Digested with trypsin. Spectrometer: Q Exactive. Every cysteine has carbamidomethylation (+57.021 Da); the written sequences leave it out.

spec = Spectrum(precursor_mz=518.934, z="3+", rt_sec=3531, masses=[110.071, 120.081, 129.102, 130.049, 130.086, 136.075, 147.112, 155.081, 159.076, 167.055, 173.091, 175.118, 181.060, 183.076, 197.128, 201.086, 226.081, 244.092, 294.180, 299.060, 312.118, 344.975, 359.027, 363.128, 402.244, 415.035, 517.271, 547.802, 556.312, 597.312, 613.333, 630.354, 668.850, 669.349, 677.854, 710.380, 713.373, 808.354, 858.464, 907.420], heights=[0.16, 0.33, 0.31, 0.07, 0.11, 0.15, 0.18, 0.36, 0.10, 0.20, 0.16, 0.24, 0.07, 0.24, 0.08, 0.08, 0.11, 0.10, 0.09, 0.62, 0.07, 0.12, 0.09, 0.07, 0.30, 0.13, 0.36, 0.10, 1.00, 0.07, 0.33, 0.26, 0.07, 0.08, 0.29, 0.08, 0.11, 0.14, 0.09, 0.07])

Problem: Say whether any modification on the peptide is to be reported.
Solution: No, there is none to report.

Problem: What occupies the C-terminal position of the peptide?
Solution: Arginine, i.e. R.

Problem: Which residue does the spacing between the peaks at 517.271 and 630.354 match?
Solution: Peak-to-peak difference 113.083; matches leucine or isoleucine (L/I), residue mass 113.084.

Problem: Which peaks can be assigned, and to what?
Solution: 175.118 [y_1], 402.244 [y_3], 517.271 [y_4], 630.354 [y_5], 858.464 [y_7], 556.312 [y_9++], 613.333 [y_10++], 677.854 [y_11++], 713.373 [y_12++], 201.086 [b_2], 547.802 [y_9-NH3++], 668.850 [y_11-H2O++], 183.076 [b_2-H2O], 312.118 [b_3-H2O], 808.354 [b_7-H2O], 907.420 [b_8-H2O], 173.091 [a_2], 226.081 [int(EN-H2O)], 244.092 [int(EN)], 710.380 [int(PREVLD)], 669.349 [y_11-H2O++ M+1]

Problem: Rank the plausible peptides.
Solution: EAENPREVLDQVR
Confidence in the match: 0.99

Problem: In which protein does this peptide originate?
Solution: Splicing factor 3A subunit 1 (SF3A1, A0A671UT06), residues 220 to 232.